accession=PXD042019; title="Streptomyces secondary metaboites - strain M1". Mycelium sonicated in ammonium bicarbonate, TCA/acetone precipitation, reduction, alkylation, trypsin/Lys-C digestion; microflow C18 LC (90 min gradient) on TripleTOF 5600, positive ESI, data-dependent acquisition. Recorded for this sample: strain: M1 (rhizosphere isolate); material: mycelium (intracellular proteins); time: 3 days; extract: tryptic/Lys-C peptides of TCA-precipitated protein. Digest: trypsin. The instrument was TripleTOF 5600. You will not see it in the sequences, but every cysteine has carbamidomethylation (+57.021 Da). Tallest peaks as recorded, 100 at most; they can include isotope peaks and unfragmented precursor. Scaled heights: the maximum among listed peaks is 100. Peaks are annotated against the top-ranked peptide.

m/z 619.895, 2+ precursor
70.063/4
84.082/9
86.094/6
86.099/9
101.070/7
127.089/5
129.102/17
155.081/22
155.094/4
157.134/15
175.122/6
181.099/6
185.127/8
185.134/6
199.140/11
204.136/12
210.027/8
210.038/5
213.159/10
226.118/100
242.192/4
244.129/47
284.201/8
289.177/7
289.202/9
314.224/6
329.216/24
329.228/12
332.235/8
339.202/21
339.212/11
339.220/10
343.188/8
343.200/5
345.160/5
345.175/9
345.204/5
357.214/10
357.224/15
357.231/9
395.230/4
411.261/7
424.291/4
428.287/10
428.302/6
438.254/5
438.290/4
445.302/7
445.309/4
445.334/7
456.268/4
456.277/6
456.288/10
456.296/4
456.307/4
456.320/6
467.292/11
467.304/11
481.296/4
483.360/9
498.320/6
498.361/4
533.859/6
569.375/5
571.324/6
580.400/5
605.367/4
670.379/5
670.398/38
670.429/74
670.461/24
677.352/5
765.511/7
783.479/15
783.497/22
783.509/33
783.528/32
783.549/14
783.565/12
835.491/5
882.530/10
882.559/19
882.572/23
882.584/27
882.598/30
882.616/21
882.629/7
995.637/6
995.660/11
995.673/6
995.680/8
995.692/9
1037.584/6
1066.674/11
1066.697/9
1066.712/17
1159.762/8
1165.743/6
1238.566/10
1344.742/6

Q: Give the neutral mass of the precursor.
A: 1237.775 Da, which is the difference m/z − 1.00728 multiplied by 2.

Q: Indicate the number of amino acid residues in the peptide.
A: The peptide has 12 residues.

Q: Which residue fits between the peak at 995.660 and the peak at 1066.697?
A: The gap comes to 71.037. The residue that fits is alanine (A), residue mass 71.037.

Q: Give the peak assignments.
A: b3-H2O 226.12; y6 670.43; b3 244.13; y7 783.51; a4 329.22; y8 882.57; b2-H2O 155.08; b4-H2O 339.20; y1-H2O 129.10; y2 204.14; y9 995.66; y4-NH3 428.29; b4 357.21; y10 1066.70; K-NH3 immonium 84.08; y3 332.24; Q immonium 101.07; y10++ 533.86; L/I immonium 86.09; b5 456.28; b6 569.38; P immonium 70.06; y4 445.31

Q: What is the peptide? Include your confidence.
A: ATALVLPQLKGK (very high)